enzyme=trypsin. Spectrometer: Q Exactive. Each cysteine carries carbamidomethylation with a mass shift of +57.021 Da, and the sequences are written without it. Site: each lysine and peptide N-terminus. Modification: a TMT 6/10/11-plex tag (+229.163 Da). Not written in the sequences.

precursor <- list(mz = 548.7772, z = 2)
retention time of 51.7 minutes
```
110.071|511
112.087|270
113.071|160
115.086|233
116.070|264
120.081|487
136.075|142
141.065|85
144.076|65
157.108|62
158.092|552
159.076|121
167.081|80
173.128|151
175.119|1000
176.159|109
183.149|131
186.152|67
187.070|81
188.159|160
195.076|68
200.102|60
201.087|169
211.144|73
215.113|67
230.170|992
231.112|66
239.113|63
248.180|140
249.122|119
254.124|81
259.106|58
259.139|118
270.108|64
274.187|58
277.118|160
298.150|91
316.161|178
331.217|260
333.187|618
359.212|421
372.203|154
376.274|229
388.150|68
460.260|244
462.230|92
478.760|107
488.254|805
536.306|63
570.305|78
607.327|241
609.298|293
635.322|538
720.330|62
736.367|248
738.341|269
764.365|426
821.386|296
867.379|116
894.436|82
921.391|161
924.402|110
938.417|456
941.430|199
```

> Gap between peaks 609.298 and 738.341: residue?
For a gap of 129.043, the match is glutamate (E), with residue mass 129.043.

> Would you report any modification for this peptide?
The answer is no.

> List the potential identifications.
EEFEGTR, 99%

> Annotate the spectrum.
y1 175.119
y3 333.187
y4 462.230
y5 609.298
y6 738.341
b1 359.212
b2 488.254
b3 635.322
b4 764.365
b5 821.386
y1-H2O 157.108
y1-NH3 158.092
y2-NH3 259.139
y3-NH3 316.161
y6-H2O 720.330
a1 331.217
a2 460.260
a3 607.327
a4 736.367
internal GT-H2O 141.065
internal GT 159.076
internal EG 187.070
internal EF-CO 249.122
internal EF-H2O 259.106
internal EF 277.118
immonium R-NH3 112.087
immonium F 120.081
cleaved tag 230.170

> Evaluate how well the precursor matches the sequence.
Taking 548.7772 as the calculated m/z, the error equals -0.1 ppm.

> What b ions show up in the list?
b1, b2, b3, b4 and b5.

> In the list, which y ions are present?
y1, y3, y4, y5 and y6.

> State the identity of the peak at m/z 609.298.
The peak at m/z 609.298 is the ion y5, which here means the last 5 residues (FEGTR), charge 1+.